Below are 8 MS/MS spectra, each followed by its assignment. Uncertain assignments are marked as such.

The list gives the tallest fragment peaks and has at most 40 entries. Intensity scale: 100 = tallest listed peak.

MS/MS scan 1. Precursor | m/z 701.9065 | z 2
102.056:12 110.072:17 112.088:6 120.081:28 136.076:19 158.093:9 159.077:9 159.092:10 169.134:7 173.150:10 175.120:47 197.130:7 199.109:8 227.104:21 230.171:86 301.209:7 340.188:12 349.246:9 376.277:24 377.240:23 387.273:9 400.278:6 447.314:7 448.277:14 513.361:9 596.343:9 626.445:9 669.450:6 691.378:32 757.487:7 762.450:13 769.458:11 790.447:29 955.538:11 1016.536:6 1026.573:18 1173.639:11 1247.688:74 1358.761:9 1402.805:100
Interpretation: [TMT6plex]-FAWGVPELVR (0.99)
Modifications: a TMT 6/10/11-plex tag on the N-terminus
Protein match: ABC transporter permease (H16_A2257, Q0K9G7)
Protein positions: 371-380
Peak labels:
102.056 12 imm. E
110.072 17 none
112.088 6 imm. R-NH3
120.081 28 imm. F
136.076 19 none
158.093 9 y1-NH3
159.077 9 none
159.092 10 imm. W
169.134 7 none
173.150 10 none
175.120 47 y1
197.130 7 none
199.109 8 none
227.104 21 none
230.171 86 whole tag
301.209 7 none
340.188 12 PEL internal
349.246 9 a1
376.277 24 none
377.240 23 b1
387.273 9 y3
400.278 6 none
447.314 7 none
448.277 14 b2
513.361 9 none
596.343 9 y5-NH3
626.445 9 none
669.450 6 none
691.378 32 b4
757.487 7 none
762.450 13 a5
769.458 11 y7
790.447 29 b5
955.538 11 y8
1016.536 6 b7
1026.573 18 y9
1173.639 11 none
1247.688 74 none
1358.761 9 none
1402.805 100 parent

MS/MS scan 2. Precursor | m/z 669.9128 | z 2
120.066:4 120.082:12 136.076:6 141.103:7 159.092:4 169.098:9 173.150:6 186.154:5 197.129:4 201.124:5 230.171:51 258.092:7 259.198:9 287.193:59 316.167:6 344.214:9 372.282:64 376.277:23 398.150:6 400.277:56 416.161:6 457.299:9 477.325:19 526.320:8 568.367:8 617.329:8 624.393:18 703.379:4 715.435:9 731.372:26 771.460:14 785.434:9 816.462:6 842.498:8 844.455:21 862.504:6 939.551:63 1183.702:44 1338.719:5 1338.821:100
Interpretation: [TMT6plex]-GIPAFFTK[TMT6plex] (0.99)
Modifications: a TMT 6/10/11-plex tag on the N-terminus and a TMT 6/10/11-plex tag on K8
Protein match: CoA transferase subunit A (H16_A1331, Q0KC00)
Protein positions: 114-121
Peak labels:
120.066 4 none
120.082 12 imm. F
136.076 6 none
141.103 7 PA-CO internal
159.092 4 none
169.098 9 PA internal
173.150 6 none
186.154 5 none
197.129 4 none
201.124 5 none
230.171 51 whole tag
258.092 7 none
259.198 9 a1
287.193 59 b1
316.167 6 PAF internal
344.214 9 none
372.282 64 a2
376.277 23 y1
398.150 6 none
400.277 56 b2
416.161 6 none
457.299 9 none
477.325 19 y2
526.320 8 none
568.367 8 b4
617.329 8 none
624.393 18 y3
703.379 4 none
715.435 9 b5
731.372 26 none
771.460 14 y4
785.434 9 none
816.462 6 none
842.498 8 y5
844.455 21 none
862.504 6 b6
939.551 63 y6
1183.702 44 none
1338.719 5 none
1338.821 100 parent

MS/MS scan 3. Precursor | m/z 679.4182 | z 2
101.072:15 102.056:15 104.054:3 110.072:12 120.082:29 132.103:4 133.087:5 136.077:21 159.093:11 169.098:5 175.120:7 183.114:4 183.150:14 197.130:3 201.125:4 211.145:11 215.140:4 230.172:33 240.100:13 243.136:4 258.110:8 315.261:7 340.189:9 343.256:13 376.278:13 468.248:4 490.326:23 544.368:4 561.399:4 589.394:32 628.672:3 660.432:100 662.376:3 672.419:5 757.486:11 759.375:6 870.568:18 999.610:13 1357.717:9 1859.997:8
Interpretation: [TMT6plex]-IFVAPIEQVI (0.99)
Modifications: a TMT 6/10/11-plex tag on the N-terminus
Protein match: Nitrogen regulatory protein PII (glnK, Q0KEV0)
Protein positions: 91-100
Peak labels:
101.072 15 imm. Q
102.056 15 imm. E
104.054 3 none
110.072 12 none
120.082 29 imm. F
132.103 4 y1
133.087 5 none
136.077 21 none
159.093 11 none
169.098 5 AP internal
175.120 7 none
183.114 4 none
183.150 14 PI-CO internal
197.130 3 none
201.125 4 none
211.145 11 PI internal
215.140 4 IE-CO internal
230.172 33 whole tag
240.100 13 EQ-H2O internal
243.136 4 IE internal
258.110 8 EQ internal
315.261 7 a1
340.189 9 PIE internal
343.256 13 b1
376.278 13 none
468.248 4 PIEQ internal
490.326 23 b2
544.368 4 none
561.399 4 a3
589.394 32 b3
628.672 3 none
660.432 100 b4
662.376 3 none
672.419 5 none
757.486 11 b5
759.375 6 none
870.568 18 b6
999.610 13 b7
1357.717 9 none
1859.997 8 none

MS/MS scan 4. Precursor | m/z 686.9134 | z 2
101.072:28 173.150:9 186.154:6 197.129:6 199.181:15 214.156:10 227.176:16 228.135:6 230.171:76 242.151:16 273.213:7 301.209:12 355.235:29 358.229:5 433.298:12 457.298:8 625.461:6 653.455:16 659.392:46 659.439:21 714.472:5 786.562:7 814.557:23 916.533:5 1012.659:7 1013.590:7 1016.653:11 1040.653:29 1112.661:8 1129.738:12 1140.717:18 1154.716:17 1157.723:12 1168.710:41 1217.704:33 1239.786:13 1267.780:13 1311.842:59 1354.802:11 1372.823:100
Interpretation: [TMT6plex]-AGVK[TMT6plex]PEQVS (0.99)
Modifications: a TMT 6/10/11-plex tag on the N-terminus and a TMT 6/10/11-plex tag on K4
Protein match: Acetyl-CoA acetyltransferase (phaA, P14611)
Protein positions: 41-49
Peak labels:
101.072 28 imm. Q
173.150 9 none
186.154 6 none
197.129 6 none
199.181 15 none
214.156 10 none
227.176 16 none
228.135 6 none
230.171 76 whole tag
242.151 16 none
273.213 7 a1
301.209 12 b1
355.235 29 none
358.229 5 b2
433.298 12 none
457.298 8 b3
625.461 6 none
653.455 16 none
659.392 46 none
659.439 21 none
714.472 5 none
786.562 7 a4
814.557 23 b4
916.533 5 y6
1012.659 7 a6
1013.590 7 none
1016.653 11 none
1040.653 29 b6
1112.661 8 none
1129.738 12 none
1140.717 18 a7
1154.716 17 none
1157.723 12 none
1168.710 41 b7
1217.704 33 none
1239.786 13 a8
1267.780 13 b8
1311.842 59 none
1354.802 11 none
1372.823 100 parent

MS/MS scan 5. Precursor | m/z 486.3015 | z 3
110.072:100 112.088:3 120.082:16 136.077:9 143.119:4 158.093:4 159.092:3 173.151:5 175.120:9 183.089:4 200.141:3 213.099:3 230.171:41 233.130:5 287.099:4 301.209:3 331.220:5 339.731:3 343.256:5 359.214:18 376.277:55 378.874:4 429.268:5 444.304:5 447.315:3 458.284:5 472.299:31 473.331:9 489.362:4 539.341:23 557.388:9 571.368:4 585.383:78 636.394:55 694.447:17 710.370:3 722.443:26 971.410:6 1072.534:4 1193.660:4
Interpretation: [TMT6plex]-ELLHVPYK[TMT6plex] (0.99)
Modifications: a TMT 6/10/11-plex tag on the N-terminus and a TMT 6/10/11-plex tag on K8
Peak labels:
110.072 100 imm. H
112.088 3 none
120.082 16 none
136.077 9 imm. Y
143.119 4 none
158.093 4 none
159.092 3 none
173.151 5 none
175.120 9 none
183.089 4 none
200.141 3 none
213.099 3 none
230.171 41 whole tag
233.130 5 none
287.099 4 none
301.209 3 none
331.220 5 a1
339.731 3 none
343.256 5 none
359.214 18 b1
376.277 55 y1
378.874 4 none
429.268 5 none
444.304 5 a2
447.315 3 none
458.284 5 none
472.299 31 b2
473.331 9 none
489.362 4 none
539.341 23 y2
557.388 9 a3
571.368 4 none
585.383 78 b3
636.394 55 y3
694.447 17 a4
710.370 3 none
722.443 26 b4
971.410 6 none
1072.534 4 none
1193.660 4 none

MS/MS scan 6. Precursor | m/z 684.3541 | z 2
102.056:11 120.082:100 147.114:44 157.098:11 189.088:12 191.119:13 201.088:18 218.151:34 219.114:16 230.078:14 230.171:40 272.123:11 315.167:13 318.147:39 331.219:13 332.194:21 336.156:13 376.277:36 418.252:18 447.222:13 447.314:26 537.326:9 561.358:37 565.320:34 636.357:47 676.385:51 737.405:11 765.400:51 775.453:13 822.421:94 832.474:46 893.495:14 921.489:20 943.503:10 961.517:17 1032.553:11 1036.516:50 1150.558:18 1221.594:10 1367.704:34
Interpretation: TSFAEGVDNAK[TMT6plex] (0.99)
Modifications: a TMT 6/10/11-plex tag on K11
Protein match: Phasin (phaP1, Q0KBV4)
Protein positions: 43-53
Peak labels:
102.056 11 imm. E
120.082 100 imm. F
147.114 44 none
157.098 11 none
189.088 12 b2
191.119 13 none
201.088 18 none
218.151 34 none
219.114 16 none
230.078 14 none
230.171 40 whole tag
272.123 11 GVD internal
315.167 13 none
318.147 39 b3-H2O
331.219 13 none
332.194 21 none
336.156 13 b3
376.277 36 y1
418.252 18 none
447.222 13 none
447.314 26 y2
537.326 9 none
561.358 37 y3
565.320 34 none
636.357 47 none
676.385 51 y4
737.405 11 none
765.400 51 none
775.453 13 y5
822.421 94 none
832.474 46 y6
893.495 14 none
921.489 20 none
943.503 10 y7-H2O
961.517 17 y7
1032.553 11 y8
1036.516 50 none
1150.558 18 none
1221.594 10 none
1367.704 34 parent

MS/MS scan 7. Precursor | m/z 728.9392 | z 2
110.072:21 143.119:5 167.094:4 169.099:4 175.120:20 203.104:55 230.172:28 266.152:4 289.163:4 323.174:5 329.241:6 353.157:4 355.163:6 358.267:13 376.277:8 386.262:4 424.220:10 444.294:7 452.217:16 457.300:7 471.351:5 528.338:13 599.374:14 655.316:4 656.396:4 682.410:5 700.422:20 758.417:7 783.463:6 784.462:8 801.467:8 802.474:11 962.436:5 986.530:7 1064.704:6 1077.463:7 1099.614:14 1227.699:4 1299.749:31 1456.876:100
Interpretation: K[TMT6plex]LVEGQEAVVR (0.50) or [TMT6plex]-KLVEGQEAVVR (0.40)
The peaks do not settle the modification site.
Protein match: DNA starvation/stationary phase protection protein (H16_A3108, Q0K738)
Protein positions: 111-121
Peak labels (top candidate):
110.072 21 none
143.119 5 none
167.094 4 none
169.099 4 none
175.120 20 y1
203.104 55 none
230.172 28 whole tag
266.152 4 none
289.163 4 none
323.174 5 none
329.241 6 none
353.157 4 none
355.163 6 none
358.267 13 none
376.277 8 none
386.262 4 none
424.220 10 none
444.294 7 y4
452.217 16 none
457.300 7 none
471.351 5 b2
528.338 13 none
599.374 14 none
655.316 4 none
656.396 4 none
682.410 5 none
700.422 20 none
758.417 7 y7
783.463 6 none
784.462 8 none
801.467 8 none
802.474 11 none
962.436 5 none
986.530 7 y9
1064.704 6 none
1077.463 7 none
1099.614 14 y10
1227.699 4 none
1299.749 31 none
1456.876 100 parent

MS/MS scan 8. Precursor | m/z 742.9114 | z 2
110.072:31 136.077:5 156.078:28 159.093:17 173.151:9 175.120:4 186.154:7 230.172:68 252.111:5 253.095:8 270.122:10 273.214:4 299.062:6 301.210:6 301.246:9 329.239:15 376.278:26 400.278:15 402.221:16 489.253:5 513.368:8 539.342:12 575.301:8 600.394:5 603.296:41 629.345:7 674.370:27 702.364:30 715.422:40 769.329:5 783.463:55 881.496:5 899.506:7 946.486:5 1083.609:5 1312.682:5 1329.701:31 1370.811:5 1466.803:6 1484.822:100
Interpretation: [TMT6plex]-GDSNVPFYK[TMT6plex] (0.99)
Modifications: a TMT 6/10/11-plex tag on the N-terminus and a TMT 6/10/11-plex tag on K9
Peak labels:
110.072 31 none
136.077 5 imm. Y
156.078 28 none
159.093 17 none
173.151 9 none
175.120 4 none
186.154 7 none
230.172 68 whole tag
252.111 5 none
253.095 8 none
270.122 10 none
273.214 4 none
299.062 6 none
301.210 6 none
301.246 9 none
329.239 15 none
376.278 26 y1
400.278 15 none
402.221 16 b2
489.253 5 b3
513.368 8 none
539.342 12 y2
575.301 8 a4
600.394 5 none
603.296 41 b4
629.345 7 none
674.370 27 a5
702.364 30 b5
715.422 40 none
769.329 5 none
783.463 55 y4
881.496 5 none
899.506 7 none
946.486 5 b7
1083.609 5 y7
1312.682 5 none
1329.701 31 none
1370.811 5 none
1466.803 6 none
1484.822 100 parent

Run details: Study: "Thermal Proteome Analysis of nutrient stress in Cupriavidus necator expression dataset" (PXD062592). Sample organism: Cupriavidus necator H16. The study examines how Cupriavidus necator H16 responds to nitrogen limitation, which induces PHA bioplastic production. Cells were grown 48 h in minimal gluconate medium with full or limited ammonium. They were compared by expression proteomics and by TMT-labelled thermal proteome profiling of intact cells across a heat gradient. Proteins were proteolysed with trypsin. MS/MS acquired on Q Exactive. Processing: isotope clusters collapsed and converted to charge 1; other peaks left as measured.